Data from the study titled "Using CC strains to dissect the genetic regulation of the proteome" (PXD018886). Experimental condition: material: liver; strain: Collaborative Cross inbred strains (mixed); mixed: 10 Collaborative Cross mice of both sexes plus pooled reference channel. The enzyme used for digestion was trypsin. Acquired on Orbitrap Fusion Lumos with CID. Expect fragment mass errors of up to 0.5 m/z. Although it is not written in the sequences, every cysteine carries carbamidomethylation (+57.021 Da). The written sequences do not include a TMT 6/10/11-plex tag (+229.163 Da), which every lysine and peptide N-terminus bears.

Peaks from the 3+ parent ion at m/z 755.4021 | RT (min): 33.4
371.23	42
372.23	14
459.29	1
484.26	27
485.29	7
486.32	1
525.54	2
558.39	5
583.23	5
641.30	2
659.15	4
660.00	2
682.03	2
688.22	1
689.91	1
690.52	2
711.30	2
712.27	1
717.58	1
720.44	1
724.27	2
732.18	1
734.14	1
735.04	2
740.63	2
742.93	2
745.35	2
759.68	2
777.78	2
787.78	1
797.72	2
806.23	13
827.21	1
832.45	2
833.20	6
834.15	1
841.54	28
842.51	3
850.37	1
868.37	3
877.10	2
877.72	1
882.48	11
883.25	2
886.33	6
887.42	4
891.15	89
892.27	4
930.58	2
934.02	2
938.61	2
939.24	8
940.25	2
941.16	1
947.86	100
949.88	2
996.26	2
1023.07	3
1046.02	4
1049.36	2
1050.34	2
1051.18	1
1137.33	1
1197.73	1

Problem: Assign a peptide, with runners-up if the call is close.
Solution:
1. TQVTVQYM[Oxidation]QDNGAVIPVR (confidence 99%)

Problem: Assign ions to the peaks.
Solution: y3 at 371.23, y3 13C at 372.23, y4 at 484.26, y4 13C at 485.29, b3 at 558.39, y5 at 583.23, b4 at 659.15, b4 13C at 660.00, y7 at 711.30, y7 13C at 712.27, b12++ at 806.23, b13-H2O++ at 832.45, b13++ at 841.54, b6-H2O at 868.37, b6 at 886.33, b14++ at 891.15, b15++ at 947.86

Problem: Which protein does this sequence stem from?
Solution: S-adenosylmethionine synthase isoform type-1 (Mat1a, Q91X83), residues 183 to 200.

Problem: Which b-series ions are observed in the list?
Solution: b3, b4, b6, b12, b13, b14 and b15.